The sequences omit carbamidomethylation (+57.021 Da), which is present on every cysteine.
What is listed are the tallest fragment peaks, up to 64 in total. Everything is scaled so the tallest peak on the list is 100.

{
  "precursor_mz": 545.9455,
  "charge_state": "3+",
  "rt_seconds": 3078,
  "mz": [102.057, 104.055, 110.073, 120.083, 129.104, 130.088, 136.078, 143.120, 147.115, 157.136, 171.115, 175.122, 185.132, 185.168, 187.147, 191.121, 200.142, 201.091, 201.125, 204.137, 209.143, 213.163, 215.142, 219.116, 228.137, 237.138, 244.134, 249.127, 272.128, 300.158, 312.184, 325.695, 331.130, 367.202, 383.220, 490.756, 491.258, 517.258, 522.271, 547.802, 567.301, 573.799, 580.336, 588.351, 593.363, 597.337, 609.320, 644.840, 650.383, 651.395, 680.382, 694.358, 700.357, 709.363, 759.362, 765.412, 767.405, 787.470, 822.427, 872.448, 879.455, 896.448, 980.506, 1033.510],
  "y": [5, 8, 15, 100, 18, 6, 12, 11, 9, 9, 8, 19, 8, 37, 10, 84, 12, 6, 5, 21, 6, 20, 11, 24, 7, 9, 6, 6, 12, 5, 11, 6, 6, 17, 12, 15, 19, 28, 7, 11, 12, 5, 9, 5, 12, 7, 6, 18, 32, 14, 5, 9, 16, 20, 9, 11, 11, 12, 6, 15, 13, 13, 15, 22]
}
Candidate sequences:
1. AFEAAIHEAESIYGK [0.99]
Molecular formula: C74H110N18O24; Theoretical neutral mass: 1634.7940 Da; Share of listed intensity explained: 53%; Cleavages seen: 11 of 14; Precursor neutral mass: 1634.815 Da
What each peak is:
mz,ion
147.115,y1
204.137,y2
367.202,y3
767.405,y7
896.448,y8
1033.510,y9
517.258,y9^2
573.799,y10^2
609.320,y11^2
644.840,y12^2
709.363,y13^2
522.271,y14^3
219.116,b2
129.104,y1-18
130.088,y1-17
700.357,y13-18^2
191.121,a2
157.136,internal AI-28
185.132,internal AI
201.091,internal EA
201.125,internal SI
272.128,internal EAA
102.057,imm(E)
110.073,imm(H)
120.083,imm(F)
136.078,imm(Y)

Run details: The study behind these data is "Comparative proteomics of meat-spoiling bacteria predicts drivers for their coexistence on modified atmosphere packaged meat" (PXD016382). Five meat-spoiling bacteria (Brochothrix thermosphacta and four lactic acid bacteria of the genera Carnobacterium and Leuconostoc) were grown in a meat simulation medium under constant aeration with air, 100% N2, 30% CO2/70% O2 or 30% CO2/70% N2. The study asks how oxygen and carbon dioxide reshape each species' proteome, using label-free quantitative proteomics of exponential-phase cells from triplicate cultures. Conditions of this sample: material: bacterial cells; medium: meat simulation medium; time: exponential growth phase. Enzymatic digestion was performed using trypsin. Instrument: Q Exactive HF-X (fragmentation by HCD).